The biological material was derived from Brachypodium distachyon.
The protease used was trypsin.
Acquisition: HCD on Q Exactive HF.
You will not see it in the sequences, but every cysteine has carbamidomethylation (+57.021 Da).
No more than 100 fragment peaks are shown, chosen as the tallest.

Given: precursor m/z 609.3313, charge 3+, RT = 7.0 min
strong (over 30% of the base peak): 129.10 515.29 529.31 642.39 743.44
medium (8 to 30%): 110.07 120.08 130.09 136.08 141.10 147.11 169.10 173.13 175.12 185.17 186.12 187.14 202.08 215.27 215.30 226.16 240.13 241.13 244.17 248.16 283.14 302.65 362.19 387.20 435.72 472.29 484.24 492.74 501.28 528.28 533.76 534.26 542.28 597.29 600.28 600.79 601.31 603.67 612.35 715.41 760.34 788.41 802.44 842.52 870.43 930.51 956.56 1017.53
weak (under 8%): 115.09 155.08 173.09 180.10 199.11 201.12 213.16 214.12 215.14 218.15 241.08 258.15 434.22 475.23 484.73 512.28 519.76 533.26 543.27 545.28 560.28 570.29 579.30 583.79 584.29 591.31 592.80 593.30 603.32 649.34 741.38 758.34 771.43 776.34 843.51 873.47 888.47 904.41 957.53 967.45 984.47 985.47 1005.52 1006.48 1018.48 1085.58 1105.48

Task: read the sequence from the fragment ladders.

Precursor m/z 609.3313, charge 3+, neutral mass 1824.972 Da.

We read the y series from the C-terminus, starting from water plus a proton (19.018):
y1 175.12: +156.10 = R
y(n) 472.29: +297.17 = a stretch of undetermined residues
y(n) 529.31: +57.02 = G
y(n) 642.39: +113.08 = L/I
y(n) 743.44: +101.05 = T
y(n) 842.52: +99.08 = V
y(n) 956.56: +114.04 = N
MH+ minus the last y ion: 869.42 = a stretch of undetermined residues

b-ion series, N-terminus onward, starting at 1.007 (a proton):
b2 258.15: +257.14 = a gap, perhaps E + K, or R + T
b3 387.20: +129.05 = E
b4 484.24: +97.04 = P
b5 612.35: +128.11 = K
b6 741.38: +129.03 = E
b7 870.43: +129.05 = E
b8 984.47: +114.04 = N

Combined: (257.14 Da)EPKEENVTLG(297.17 Da)R. These steps give only the mass of each gap. Leu and Ile weigh the same, so both are written L.

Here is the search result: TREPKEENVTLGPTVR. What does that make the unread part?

TR weighs 257.149, for the gap of 257.14.
PTV weighs 297.169, for the gap of 297.17.
Whole peptide: calculated 1824.969 Da, measured 1824.972.

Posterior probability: 99%
Peak annotations:
| m/z | ion |
|---|---|
| 155.08 | internal-GP |
| 173.13 | internal-VT-CO |
| 175.12 | y1 |
| 186.12 | internal-NV-CO |
| 187.14 | internal-TL-CO |
| 199.11 | internal-PT |
| 201.12 | internal-VT |
| 214.12 | internal-NV |
| 215.14 | internal-TL |
| 226.16 | internal-PK |
| 241.13 | b2-NH3 |
| 258.15 | b2 |
| 362.19 | b6-H2O^2 |
| 387.20 | b3 |
| 435.72 | b7^2 |
| 472.29 | y4 |
| 484.24 | b4 |
| 492.74 | b8^2 |
| 512.28 | y5-NH3 |
| 529.31 | y5 |
| 533.26 | b9-H2O^2 |
| 533.76 | b9-NH3^2 |
| 534.26 | b9-NH3^2+i |
| 542.28 | b9^2 |
| 583.79 | b10-H2O^2 |
| 584.29 | b10-NH3^2 |
| 592.80 | b10^2 |
| 593.30 | b10^2+i |
| 603.32 | p-H2O^3 |
| 603.67 | p-NH3^3 |
| 612.35 | b5 |
| 642.39 | y6 |
| 649.34 | b11^2 |
| 741.38 | b6 |
| 743.44 | y7 |
| 842.52 | y8 |
| 870.43 | b7 |
| 956.56 | y9 |
| 967.45 | b8-NH3 |
| 984.47 | b8 |
| 985.47 | b8+i |
| 1085.58 | y10 |